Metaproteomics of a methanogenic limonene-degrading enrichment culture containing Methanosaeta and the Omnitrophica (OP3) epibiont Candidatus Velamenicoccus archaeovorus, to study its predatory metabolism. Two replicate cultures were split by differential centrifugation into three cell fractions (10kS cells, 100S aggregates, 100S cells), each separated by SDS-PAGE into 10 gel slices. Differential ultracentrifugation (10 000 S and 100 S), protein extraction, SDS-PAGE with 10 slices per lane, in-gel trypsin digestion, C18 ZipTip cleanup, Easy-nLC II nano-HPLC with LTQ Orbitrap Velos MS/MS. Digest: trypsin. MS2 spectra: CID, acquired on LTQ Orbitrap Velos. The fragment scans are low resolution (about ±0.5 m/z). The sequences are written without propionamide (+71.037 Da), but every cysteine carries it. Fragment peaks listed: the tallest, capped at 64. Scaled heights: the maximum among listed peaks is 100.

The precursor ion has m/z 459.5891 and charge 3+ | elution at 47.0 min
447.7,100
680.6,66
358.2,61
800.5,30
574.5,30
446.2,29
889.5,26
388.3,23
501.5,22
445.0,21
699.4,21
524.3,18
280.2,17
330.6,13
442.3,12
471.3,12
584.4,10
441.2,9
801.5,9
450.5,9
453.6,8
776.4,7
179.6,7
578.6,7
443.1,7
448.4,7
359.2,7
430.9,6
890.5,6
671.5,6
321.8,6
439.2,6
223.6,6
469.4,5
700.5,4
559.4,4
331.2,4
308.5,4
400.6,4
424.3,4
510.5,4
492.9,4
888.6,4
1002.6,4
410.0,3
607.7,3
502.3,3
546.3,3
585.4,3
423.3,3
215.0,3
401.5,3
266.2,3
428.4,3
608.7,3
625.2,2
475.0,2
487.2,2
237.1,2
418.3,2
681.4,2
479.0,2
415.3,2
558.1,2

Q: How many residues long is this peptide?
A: Number of residues: 13.

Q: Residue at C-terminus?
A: K, lysine.

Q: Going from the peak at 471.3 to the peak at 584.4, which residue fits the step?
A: The peaks are 113.1 apart, matching leucine or isoleucine (L/I) with residue mass 113.1.

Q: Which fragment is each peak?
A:
y4: 358.2
y4^2: 179.6
y5: 471.3
y6: 584.4
y7: 699.4
y8: 800.5
y11^2: 574.5
b9^2: 510.5
b4-18: 446.2
b6-18^2: 330.6
b7-18^2: 388.3
b8-17: 889.5
b8-18^2: 445.0
b9-17: 1002.6
b9-18^2: 501.5
y4 isotope: 359.2
y6 isotope: 585.4
y7 isotope: 700.5
y8 isotope: 801.5
b8-17 isotope: 890.5

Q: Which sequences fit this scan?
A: QTPHITDLLPGGK
Posterior probability: 99%
Alternative assignments: none in contention